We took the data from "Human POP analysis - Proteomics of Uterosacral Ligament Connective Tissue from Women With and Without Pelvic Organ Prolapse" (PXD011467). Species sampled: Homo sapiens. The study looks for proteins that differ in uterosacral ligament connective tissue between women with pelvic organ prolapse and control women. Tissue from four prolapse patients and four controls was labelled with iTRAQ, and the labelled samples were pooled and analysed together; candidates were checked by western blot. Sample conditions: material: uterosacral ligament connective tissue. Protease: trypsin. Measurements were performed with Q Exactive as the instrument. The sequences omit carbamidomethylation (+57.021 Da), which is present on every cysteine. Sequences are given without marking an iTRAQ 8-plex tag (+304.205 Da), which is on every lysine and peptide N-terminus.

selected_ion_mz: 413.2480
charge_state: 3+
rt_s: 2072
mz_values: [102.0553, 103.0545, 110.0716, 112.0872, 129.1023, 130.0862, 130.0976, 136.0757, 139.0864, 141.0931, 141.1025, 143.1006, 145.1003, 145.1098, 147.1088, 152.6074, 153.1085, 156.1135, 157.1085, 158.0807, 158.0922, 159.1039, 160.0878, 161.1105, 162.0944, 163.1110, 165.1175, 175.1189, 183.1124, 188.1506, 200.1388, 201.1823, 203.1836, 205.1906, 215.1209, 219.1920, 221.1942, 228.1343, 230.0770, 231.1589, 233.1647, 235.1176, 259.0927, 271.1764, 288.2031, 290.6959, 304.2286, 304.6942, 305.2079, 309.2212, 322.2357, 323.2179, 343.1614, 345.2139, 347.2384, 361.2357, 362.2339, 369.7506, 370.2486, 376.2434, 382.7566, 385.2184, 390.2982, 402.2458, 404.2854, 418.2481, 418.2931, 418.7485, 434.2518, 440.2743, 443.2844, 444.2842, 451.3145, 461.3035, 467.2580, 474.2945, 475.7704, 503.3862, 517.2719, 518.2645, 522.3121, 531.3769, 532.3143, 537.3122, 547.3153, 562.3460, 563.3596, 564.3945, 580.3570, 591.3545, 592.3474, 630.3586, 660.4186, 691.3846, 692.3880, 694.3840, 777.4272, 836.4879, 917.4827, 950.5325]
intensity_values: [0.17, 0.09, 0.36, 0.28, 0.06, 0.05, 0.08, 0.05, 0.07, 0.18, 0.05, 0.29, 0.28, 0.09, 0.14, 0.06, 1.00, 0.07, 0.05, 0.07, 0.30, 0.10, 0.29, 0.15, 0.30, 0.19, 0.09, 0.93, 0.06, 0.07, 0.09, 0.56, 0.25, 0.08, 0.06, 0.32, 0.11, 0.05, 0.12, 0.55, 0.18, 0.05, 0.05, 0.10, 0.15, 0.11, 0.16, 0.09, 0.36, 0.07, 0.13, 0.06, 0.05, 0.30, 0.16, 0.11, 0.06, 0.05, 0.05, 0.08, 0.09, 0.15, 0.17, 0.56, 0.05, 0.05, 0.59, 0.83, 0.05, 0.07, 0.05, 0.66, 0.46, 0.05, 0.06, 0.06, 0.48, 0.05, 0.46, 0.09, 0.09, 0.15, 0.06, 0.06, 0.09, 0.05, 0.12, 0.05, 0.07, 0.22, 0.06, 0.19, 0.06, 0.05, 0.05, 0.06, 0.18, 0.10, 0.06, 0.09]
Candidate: RFIDNLR 99%
Modified residues: only the fixed ones; Monoisotopic mass: 1236.7246 Da; Precursor mass error: -1.9 ppm; Protein: Collagen alpha-1(VI) chain (COL6A1, P12109); Protein positions: 68-74; Species: Homo sapiens; Precursor neutral mass: 1236.722 Da; Residues the ladder does not order: none
Annotation:
175.1189: y1
418.7485: b4++
402.2458: y3
231.1589: b1++
475.7704: b5++
517.2719: y4
158.0922: y1-NH3
112.0872: immonium R-NH3
591.3545: b2-NH3
630.3586: y5
777.4272: y6
385.2184: y3-NH3
288.2031: y2
361.2357: b3++
271.1764: y2-NH3
836.4879: b4
304.6942: b2++
950.5325: b5
467.2580: b5-NH3++
532.3143: b6++
343.1614: internal IDN
157.1085: y1-H2O